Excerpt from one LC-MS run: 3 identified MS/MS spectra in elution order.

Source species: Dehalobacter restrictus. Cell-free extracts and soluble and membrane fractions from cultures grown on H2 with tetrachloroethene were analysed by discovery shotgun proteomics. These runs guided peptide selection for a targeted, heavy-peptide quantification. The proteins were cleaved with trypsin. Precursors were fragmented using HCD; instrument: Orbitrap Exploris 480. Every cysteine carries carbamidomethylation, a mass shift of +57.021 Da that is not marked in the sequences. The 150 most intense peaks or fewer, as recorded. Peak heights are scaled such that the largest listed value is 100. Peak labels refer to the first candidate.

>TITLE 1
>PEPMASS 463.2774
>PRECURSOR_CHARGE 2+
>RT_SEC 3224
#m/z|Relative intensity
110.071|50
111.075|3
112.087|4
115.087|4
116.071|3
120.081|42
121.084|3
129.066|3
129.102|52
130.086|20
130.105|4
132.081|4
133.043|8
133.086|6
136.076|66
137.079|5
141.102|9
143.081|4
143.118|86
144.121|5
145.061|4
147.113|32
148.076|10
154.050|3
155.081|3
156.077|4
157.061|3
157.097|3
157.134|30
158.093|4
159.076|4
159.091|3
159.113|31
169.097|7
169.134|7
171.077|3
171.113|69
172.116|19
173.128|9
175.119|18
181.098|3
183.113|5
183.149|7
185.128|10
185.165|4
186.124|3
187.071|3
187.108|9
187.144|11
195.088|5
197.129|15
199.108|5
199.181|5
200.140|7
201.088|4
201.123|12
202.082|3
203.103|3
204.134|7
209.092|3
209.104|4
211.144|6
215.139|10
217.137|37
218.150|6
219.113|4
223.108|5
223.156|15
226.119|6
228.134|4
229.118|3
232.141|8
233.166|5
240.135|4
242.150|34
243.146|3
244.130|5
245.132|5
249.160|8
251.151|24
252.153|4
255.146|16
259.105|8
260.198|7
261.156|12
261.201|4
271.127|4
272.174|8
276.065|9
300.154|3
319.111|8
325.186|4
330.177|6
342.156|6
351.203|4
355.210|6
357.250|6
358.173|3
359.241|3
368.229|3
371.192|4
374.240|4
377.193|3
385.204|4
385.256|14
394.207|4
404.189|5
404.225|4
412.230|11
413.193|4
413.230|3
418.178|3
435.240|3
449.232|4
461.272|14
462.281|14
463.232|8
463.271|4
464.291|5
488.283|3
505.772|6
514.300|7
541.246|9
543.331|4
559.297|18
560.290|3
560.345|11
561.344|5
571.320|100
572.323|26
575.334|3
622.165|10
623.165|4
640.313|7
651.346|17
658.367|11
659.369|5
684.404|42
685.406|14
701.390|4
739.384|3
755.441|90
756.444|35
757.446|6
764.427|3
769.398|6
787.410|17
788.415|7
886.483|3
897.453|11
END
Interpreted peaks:
ion	m/z
y1	175.119
y2	272.174
y3	385.256
y4	514.300
y5	571.320
y6	684.404
y7	755.441
b2	171.113
b3	242.150
y1-NH3	158.093
y2-NH3	255.146
y3-NH3	368.229
a2	143.118
int(IGE)	300.154
int(AIGE)	371.192
imm(R-NH3)	112.087
a2 isotope	144.121
b2 isotope	172.116
y5 isotope	572.323
y6 isotope	685.406
y7 isotope	756.444
y7 2nd isotope	757.446
Assignment: AVAIGELPR
Confidence: confident
Intensity explained: 36% | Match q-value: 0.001 | Protein's organism: Dehalobacter restrictus
Probable second peptide in the scan: MLSGGGVEVFGHAK/3 at m/z 463.57, with y1 147.113, y2 218.150, b2 245.132, y3 355.210, y4 412.230, y5 559.297, y6 658.367, y7 787.410, y8 886.483

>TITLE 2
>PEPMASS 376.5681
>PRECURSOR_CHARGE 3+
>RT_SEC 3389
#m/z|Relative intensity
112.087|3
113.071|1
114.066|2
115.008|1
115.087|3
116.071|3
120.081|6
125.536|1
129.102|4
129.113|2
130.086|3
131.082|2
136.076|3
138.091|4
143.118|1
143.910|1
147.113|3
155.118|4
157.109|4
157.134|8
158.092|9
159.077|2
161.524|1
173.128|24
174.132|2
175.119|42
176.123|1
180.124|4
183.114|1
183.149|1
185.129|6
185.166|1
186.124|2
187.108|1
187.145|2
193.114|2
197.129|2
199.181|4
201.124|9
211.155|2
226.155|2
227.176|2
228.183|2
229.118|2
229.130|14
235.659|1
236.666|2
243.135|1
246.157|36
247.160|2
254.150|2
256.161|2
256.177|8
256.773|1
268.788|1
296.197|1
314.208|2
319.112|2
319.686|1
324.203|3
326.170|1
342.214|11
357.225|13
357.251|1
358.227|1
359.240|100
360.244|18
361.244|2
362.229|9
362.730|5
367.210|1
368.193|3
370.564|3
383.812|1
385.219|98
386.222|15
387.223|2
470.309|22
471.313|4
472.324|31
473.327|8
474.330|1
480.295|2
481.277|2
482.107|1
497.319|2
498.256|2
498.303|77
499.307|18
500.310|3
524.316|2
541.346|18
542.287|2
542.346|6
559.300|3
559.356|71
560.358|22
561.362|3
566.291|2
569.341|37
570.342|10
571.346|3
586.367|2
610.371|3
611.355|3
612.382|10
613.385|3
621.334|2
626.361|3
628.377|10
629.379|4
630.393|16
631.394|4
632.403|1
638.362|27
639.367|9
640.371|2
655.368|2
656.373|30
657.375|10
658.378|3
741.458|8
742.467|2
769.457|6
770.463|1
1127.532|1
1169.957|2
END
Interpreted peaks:
ion	m/z
y1	175.119
y2	246.157
y3	359.240
y3++	180.124
y4	472.324
y4++	236.666
y5	559.356
y6	630.393
b2	256.177
b3	385.219
b3++	193.114
b4	498.303
b5	569.341
b6	656.373
b7	769.457
y1-H2O	157.109
y1-NH3	158.092
y2-NH3	229.130
y3-NH3	342.214
y5-H2O	541.346
y6-H2O	612.382
b2-NH3++	120.081
b3-H2O	367.210
b3-NH3	368.193
b4-H2O	480.295
b4-NH3	481.277
b6-H2O	638.362
b6-H2O++	319.686
a1	129.113
a2	228.183
a3	357.225
a4	470.309
a6	628.377
a7	741.458
parent-H2O+++	370.564
int(AS-CO)	131.082
int(IA-CO)	157.134
int(AS)	159.077
int(SI-CO)	173.128
int(SI-H2O)	183.114
int(IA)	185.129
int(IL-CO)	199.181
int(SI)	201.124
int(IL)	227.176
int(VE)	229.118
int(EI)	243.135
int(SIL-H2O)	296.197
int(SIL)	314.208
imm(R-NH3)	112.087
int(SI-CO) isotope	174.132
y1 isotope	176.123
y2 isotope	247.160
a3 isotope	358.227
y3 isotope	360.244
y3 2nd isotope	361.244
b3 isotope	386.222
b3 2nd isotope	387.223
a4 isotope	471.313
y4 isotope	473.327
y4 2nd isotope	474.330
b4 isotope	499.307
b4 2nd isotope	500.310
y5-H2O isotope	542.346
y5 isotope	560.358
y5 2nd isotope	561.362
b5 isotope	570.342
b5 2nd isotope	571.346
y6-H2O isotope	613.385
a6 isotope	629.379
y6 isotope	631.394
y6 2nd isotope	632.403
b6-H2O isotope	639.367
b6-H2O 2nd isotope	640.371
b6 isotope	657.375
b6 2nd isotope	658.378
a7 isotope	742.467
b7 isotope	770.463
Assignment: RVEIASILAR
Confidence: confident
Intensity explained: 90% | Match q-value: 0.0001 | Protein's organism: Dehalobacter restrictus

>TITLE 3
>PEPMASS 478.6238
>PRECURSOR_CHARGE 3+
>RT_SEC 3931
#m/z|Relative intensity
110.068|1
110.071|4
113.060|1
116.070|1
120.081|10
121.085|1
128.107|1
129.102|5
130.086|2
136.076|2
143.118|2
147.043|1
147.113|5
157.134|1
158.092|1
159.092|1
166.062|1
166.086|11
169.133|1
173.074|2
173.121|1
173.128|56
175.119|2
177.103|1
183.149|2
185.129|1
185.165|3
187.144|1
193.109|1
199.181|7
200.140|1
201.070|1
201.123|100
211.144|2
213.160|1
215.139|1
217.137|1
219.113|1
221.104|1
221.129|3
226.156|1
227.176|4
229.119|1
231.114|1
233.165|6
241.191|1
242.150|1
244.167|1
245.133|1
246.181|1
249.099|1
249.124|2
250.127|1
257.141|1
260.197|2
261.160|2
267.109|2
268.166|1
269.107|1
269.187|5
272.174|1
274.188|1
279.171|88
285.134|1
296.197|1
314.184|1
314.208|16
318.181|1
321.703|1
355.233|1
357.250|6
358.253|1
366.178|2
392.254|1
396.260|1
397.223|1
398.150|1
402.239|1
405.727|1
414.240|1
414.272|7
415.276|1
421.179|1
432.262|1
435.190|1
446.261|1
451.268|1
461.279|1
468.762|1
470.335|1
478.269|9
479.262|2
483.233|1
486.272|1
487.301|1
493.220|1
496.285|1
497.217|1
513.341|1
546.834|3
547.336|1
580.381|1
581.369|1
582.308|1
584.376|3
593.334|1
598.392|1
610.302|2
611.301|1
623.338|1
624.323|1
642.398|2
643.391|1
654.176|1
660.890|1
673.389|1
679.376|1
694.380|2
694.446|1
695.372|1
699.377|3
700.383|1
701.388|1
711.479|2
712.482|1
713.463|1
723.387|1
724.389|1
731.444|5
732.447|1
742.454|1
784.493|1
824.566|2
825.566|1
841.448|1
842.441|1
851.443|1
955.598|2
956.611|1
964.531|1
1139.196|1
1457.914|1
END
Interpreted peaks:
ion	m/z
y1	147.113
y2	260.197
y3	357.250
y4	470.335
y5	598.392
y6	711.479
y7	824.566
y8	955.598
y9++	546.834
y11++	660.890
b2	213.160
b5	610.302
b6	723.387
b8	964.531
y1-H2O	129.102
y1-NH3	130.086
y5-NH3	581.369
y6-NH3	694.446
a2	185.165
a3	314.208
a5	582.308
imm(H)	110.071
y3 isotope	358.253
y9++ isotope	547.336
b5 isotope	611.301
y6 isotope	712.482
b6 isotope	724.389
y7 isotope	825.566
Assignment: IVEHMLLQLPLK
Confidence: probable
Intensity explained: 14% | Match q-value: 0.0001 | Protein's organism: Dehalobacter restrictus